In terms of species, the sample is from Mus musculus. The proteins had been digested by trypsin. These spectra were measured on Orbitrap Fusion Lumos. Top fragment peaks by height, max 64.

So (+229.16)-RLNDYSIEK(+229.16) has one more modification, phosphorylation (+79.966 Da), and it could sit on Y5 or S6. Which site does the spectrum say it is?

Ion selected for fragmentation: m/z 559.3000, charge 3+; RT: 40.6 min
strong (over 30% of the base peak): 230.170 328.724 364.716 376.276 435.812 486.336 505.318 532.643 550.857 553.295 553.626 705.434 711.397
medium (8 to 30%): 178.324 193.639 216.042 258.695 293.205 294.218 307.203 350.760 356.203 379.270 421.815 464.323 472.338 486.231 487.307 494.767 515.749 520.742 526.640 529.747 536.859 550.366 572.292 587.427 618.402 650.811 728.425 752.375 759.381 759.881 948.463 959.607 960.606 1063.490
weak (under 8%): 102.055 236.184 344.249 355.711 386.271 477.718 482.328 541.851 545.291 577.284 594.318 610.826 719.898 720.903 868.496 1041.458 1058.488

On the basis of b5++ at 486.231 and y4 at 705.434, the site that fits is Y5, not S6. The modification resides on Y5; written in full, (+229.16)-RLNDY(+79.97)SIEK(+229.16).

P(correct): 0.99
Identified fragments:
  376.28 y1
  505.32 y2
  618.40 y3
  705.43 y4
  948.46 y5
  1063.49 y6
  386.27 b1
  193.64 b1++
  307.20 b3++
  728.43 b4
  364.72 b4++
  486.23 b5++
  1058.49 b6
  529.75 b6++
  650.81 b8++
  487.31 y2-H2O
  482.33 b2-NH3
  711.40 b4-NH3
  355.71 b4-H2O++
  356.20 b4-NH3++
  477.72 b5-NH3++
  1041.46 b6-NH3
  520.74 b6-H2O++
  577.28 b7-H2O++
  526.64 precursor-H3PO4+++
  553.30 precursor-H2O+++
  553.63 precursor-NH3+++
  102.06 E immonium
  216.04 Y(ph) immonium
  230.17 cleaved tag